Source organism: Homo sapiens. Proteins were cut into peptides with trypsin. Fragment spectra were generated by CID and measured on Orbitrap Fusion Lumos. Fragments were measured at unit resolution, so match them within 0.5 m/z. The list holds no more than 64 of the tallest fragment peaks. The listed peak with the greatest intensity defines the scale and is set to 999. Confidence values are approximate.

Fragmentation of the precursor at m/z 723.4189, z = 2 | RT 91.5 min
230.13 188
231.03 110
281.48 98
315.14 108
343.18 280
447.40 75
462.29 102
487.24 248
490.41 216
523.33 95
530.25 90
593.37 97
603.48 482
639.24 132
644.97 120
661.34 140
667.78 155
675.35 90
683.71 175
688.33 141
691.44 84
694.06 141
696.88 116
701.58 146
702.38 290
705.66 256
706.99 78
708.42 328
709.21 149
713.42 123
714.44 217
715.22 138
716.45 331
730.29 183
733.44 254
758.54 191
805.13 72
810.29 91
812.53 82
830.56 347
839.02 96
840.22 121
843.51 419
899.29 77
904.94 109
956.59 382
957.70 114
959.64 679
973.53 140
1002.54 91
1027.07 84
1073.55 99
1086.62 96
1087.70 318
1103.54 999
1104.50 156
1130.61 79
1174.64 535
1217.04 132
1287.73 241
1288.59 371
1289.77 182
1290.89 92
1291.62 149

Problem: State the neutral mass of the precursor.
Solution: 1444.823 Da. Working: subtract the proton mass 1.00728 from the m/z, then multiply by 2.

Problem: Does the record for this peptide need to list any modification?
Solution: Yes. Modification(s): a TMT 6/10/11-plex tag on the N-terminus.

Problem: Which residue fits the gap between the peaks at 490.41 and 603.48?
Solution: The observed gap, 113.07, agrees with the residue mass of leucine or isoleucine (L/I), 113.08.

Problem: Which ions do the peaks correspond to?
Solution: y4 (487.24), y6 (730.29), y7 (843.51), y8 (956.59), y9 (1103.54), b1 (343.18), b2 (490.41), b3 (603.48), b4 (716.45), b5 (830.56), b6 (959.64), b7 (1087.70), b8 (1174.64), y6-NH3 (713.42), y9-NH3 (1086.62), b5-H2O (812.53), a1 (315.14), a2 (462.29), precursor-H2O^2 (714.44), y8 isotope (957.70), y9 isotope (1104.50)

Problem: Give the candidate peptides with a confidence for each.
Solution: (tmt)-LFLINEQSPR, 0.99

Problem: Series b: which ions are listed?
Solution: b1, b2, b3, b4, b5, b6, b7 and b8.

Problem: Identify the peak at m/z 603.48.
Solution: m/z 603.48, ion b3, the first 3 residues (LFL), charge 1+.

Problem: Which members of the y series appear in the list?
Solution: y4, y6, y7, y8 and y9.

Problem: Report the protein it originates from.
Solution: Nucleolus and neural progenitor protein (NEPRO, Q6NW34), residues 258 to 267.